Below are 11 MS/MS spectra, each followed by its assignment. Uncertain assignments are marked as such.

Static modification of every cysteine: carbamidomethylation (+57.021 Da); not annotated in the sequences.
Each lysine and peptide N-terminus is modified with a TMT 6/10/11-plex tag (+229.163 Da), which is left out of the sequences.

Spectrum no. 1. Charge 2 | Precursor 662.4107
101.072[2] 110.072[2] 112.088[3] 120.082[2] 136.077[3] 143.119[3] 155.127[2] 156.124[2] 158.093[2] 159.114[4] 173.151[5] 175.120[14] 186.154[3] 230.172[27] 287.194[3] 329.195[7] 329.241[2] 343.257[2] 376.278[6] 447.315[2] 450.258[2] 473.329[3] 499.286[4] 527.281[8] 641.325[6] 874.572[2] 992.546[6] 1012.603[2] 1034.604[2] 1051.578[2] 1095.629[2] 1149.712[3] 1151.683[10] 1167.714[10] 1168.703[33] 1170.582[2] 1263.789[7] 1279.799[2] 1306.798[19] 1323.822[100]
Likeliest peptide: GYAGTIKR (probable)
Modifications: only the fixed ones
Theoretical neutral mass: 1322.8076 Da
Precursor mass error: -0.6 ppm
Matched intensity: 50%
Species: Cupriavidus necator
Peak annotations: p (1323.82); whole tag (230.17); y1 (175.12); Imm-Y (136.08); Imm-R-NH3 (112.09); b1 (287.19); b7 (1149.71); y1-NH3 (158.09); b2 (450.26); y6 (874.57)

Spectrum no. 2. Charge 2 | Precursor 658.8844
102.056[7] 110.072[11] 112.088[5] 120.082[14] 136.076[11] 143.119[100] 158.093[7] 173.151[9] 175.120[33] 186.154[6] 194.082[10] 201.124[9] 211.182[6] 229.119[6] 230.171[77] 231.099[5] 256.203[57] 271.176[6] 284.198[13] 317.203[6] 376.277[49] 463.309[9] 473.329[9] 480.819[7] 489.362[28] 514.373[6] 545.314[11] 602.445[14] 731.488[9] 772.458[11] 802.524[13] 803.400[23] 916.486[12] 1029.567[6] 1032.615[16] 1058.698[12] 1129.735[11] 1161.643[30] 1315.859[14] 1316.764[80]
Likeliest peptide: SLDEEIILR (secure)
Modifications: only the fixed ones
Theoretical neutral mass: 1315.7550 Da
Precursor mass error: -0.6 ppm
Matched intensity: 38%
Species: Cupriavidus necator
Peak annotations: p (1316.76); whole tag (230.17); y1 (175.12); b5 (803.40); b6 (916.49); y6 (772.46); b3 (545.31); Imm-E (102.06); y1-NH3 (158.09); b7 (1029.57); y2-NH3 (271.18); y4 (514.37); b1 (317.20); Imm-R-NH3 (112.09)

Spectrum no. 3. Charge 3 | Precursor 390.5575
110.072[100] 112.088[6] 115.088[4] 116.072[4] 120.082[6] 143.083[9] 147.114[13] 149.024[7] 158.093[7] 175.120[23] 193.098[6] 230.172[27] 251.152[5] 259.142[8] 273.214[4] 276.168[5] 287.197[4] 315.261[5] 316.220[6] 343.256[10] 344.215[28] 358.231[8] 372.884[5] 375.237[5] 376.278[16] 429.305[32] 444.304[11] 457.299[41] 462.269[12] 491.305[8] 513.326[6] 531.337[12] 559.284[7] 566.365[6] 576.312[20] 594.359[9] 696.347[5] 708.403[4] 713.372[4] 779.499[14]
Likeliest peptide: GGIHNSVTR (secure)
Modifications: only the fixed ones
Theoretical neutral mass: 1168.6516 Da
Precursor mass error: -0.8 ppm
Matched intensity: 71%
Peak annotations: Imm-H (110.07); b3 (457.30); a3 (429.31); b2 (344.22); whole tag (230.17); y1 (175.12); y5 (576.31); y4 (462.27); b4 (594.36); y2-NH3 (259.14); y5-NH3 (559.28); y1-NH3 (158.09); a2 (316.22); Imm-R-NH3 (112.09); a4 (566.37); y2 (276.17); internal IH (251.15); y6-NH3 (696.35); y3 (375.24); b1 (287.20); b5 (708.40); y6 (713.37)

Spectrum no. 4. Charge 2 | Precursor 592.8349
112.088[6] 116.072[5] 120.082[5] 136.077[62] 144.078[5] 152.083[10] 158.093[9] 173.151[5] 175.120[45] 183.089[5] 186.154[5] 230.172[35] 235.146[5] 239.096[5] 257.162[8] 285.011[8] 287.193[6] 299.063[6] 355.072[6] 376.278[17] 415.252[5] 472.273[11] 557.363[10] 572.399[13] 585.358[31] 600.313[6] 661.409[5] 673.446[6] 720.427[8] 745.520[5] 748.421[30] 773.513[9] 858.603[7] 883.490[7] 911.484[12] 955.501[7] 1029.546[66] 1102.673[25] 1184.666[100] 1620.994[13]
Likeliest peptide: GQGLYYVR (secure)
Modifications: only the fixed ones
Theoretical neutral mass: 1183.6552 Da
Precursor mass error: -0.0 ppm
Matched intensity: 61%
Species: Cupriavidus necator
Peak annotations: p (1184.67); Imm-Y (136.08); y1 (175.12); whole tag (230.17); b4 (585.36); b5 (748.42); b6 (911.48); b3 (472.27); a4 (557.36); y1-NH3 (158.09); a5 (720.43); y2-NH3 (257.16); a6 (883.49); y4 (600.31); Imm-R-NH3 (112.09); b1 (287.19); b2 (415.25)

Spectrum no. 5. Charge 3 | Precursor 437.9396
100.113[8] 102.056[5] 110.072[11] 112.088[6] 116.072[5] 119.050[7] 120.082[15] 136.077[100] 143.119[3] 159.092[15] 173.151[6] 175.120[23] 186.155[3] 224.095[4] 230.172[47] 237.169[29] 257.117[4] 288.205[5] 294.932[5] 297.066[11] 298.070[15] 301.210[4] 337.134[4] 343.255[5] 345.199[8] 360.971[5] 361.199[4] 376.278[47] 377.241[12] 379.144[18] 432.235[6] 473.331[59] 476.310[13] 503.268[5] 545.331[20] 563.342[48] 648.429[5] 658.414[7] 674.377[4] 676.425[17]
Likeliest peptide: FVSLYPK (secure)
Modifications: only the fixed ones
Theoretical neutral mass: 1310.8004 Da
Precursor mass error: -2.6 ppm
Matched intensity: 68%
Species: Cupriavidus necator
Peak annotations: Imm-Y (136.08); y2 (473.33); b3 (563.34); y1 (376.28); whole tag (230.17); y2^2 (237.17); b3-H2O (545.33); b4 (676.43); Imm-F (120.08); b2 (476.31); b1 (377.24); b4-H2O (658.41); a4 (648.43)

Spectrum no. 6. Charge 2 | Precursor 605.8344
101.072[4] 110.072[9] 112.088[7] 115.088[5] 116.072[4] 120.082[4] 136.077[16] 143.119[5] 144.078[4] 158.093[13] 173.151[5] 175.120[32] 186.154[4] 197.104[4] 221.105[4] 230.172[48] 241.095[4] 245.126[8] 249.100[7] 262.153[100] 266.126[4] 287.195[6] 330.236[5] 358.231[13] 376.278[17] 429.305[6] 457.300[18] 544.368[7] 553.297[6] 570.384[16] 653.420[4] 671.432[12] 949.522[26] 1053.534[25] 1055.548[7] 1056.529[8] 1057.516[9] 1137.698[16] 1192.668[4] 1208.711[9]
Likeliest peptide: GAVLTYDSR (secure)
Modifications: only the fixed ones
Theoretical neutral mass: 1209.6556 Da
Precursor mass error: -1.2 ppm
Matched intensity: 65%
Species: Cupriavidus necator
Peak annotations: y2 (262.15); whole tag (230.17); y1 (175.12); b7 (949.52); b3 (457.30); b4 (570.38); Imm-Y (136.08); b2 (358.23); y1-NH3 (158.09); b5 (671.43); y2-NH3 (245.13); Imm-R-NH3 (112.09); a3 (429.31); b1 (287.20); a2 (330.24); b5-H2O (653.42)

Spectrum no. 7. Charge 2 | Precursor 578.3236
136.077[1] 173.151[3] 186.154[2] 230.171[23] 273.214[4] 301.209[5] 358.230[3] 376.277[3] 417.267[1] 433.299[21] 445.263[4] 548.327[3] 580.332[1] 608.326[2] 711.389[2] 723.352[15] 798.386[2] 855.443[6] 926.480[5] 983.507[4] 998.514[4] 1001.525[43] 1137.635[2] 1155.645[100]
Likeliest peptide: AGSYDGK (secure)
Modifications: only the fixed ones
Theoretical neutral mass: 1154.6337 Da
Precursor mass error: -0.9 ppm
Matched intensity: 75%
Species: Cupriavidus necator
Peak annotations: p (1155.65); whole tag (230.17); y2 (433.30); b5 (723.35); y6 (855.44); b1 (301.21); a1 (273.21); b3 (445.26); y3 (548.33); y1 (376.28); b2 (358.23); y4 (711.39); b4 (608.33); a3 (417.27); a4 (580.33); Imm-Y (136.08)

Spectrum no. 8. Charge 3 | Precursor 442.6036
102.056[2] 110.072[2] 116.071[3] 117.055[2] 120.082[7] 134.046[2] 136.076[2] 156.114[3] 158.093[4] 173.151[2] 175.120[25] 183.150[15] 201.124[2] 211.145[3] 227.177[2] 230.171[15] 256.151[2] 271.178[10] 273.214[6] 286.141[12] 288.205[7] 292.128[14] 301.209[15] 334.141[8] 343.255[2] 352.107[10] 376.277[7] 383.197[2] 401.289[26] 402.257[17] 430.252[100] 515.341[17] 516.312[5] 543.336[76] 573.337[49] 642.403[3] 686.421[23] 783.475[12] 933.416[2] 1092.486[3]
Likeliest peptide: AEIPLGDILR (secure)
Modifications: only the fixed ones
Theoretical neutral mass: 1324.7917 Da
Precursor mass error: -2.1 ppm
Matched intensity: 85%
Species: Cupriavidus necator
Peak annotations: b2 (430.25); b3 (543.34); y5 (573.34); y3 (401.29); y1 (175.12); y6 (686.42); a2 (402.26); a3 (515.34); b1 (301.21); internal IP-CO (183.15); whole tag (230.17); y7 (783.48); internal LGD (286.14); y2-NH3 (271.18); y2 (288.21); a1 (273.21); y4 (516.31); y1-NH3 (158.09); internal IP (211.15); internal IL (227.18); Imm-E (102.06); internal PLGD (383.20)

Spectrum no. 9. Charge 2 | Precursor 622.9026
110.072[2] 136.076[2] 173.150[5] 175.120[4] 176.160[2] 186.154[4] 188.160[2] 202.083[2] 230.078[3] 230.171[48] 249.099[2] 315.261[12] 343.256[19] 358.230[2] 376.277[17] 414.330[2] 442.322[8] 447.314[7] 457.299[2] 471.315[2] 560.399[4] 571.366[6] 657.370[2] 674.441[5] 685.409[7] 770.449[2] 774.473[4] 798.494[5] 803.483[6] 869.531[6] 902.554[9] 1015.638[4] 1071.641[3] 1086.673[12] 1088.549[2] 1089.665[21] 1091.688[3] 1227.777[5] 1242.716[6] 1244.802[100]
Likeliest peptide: LNAEIVK (favoured); or LNAELVK (outside chance)
Peak annotations (best match): p (1244.80); whole tag (230.17); b1 (343.26); y1 (376.28); a1 (315.26); y6 (902.55); b6 (869.53); b2 (457.30)

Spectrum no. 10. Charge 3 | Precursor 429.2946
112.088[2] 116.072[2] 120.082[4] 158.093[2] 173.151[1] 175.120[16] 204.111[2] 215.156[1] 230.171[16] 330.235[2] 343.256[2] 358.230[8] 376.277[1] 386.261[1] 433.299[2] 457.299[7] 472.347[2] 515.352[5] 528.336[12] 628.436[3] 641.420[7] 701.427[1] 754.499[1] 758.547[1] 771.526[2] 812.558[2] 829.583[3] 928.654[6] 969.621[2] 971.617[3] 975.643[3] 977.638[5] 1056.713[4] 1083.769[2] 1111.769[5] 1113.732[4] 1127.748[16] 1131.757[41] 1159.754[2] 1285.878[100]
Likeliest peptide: QVALIKR (secure)
Modifications: only the fixed ones
Theoretical neutral mass: 1284.8647 Da
Precursor mass error: -2.1 ppm
Matched intensity: 67%
Species: Cupriavidus necator
Peak annotations: p (1285.88); y1 (175.12); whole tag (230.17); b3 (528.34); b1 (358.23); b2 (457.30); b4 (641.42); y6 (928.65); y2-NH3 (515.35); b6 (1111.77); y5 (829.58); y3-NH3 (628.44); y1-NH3 (158.09); Imm-R-NH3 (112.09); a6 (1083.77); a1 (330.24); y5-NH3 (812.56); b5 (754.50); y4 (758.55)

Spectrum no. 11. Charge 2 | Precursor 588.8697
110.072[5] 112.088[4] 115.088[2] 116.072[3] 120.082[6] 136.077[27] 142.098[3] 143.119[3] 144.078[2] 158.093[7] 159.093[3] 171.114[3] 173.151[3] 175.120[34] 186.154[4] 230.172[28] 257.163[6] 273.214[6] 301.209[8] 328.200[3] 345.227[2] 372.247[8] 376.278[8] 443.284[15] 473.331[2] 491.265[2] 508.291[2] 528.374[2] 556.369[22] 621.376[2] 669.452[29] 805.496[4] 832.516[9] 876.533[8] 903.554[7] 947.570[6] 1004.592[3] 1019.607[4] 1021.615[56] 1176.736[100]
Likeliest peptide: AAAILYAVR (secure)
Modifications: only the fixed ones
Theoretical neutral mass: 1175.7229 Da
Precursor mass error: +1.6 ppm
Matched intensity: 76%
Species: Cupriavidus necator
Peak annotations: p (1176.74); y1 (175.12); b5 (669.45); whole tag (230.17); Imm-Y (136.08); b4 (556.37); b3 (443.28); b6 (832.52); y8 (876.53); b1 (301.21); b2 (372.25); b7 (903.55); y1-NH3 (158.09); a1 (273.21); y2-NH3 (257.16); y7 (805.50); Imm-R-NH3 (112.09); y3-NH3 (328.20); internal AV-CO (143.12); internal AV (171.11); y4 (508.29); y3 (345.23); a4 (528.37); y4-NH3 (491.27); y5 (621.38)

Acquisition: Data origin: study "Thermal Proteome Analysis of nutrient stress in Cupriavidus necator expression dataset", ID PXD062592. Material from Cupriavidus necator H16 was analysed. Digestion protease: trypsin. Source instrument: Q Exactive. Processing: isotope clusters collapsed and converted to charge 1; other peaks left as measured.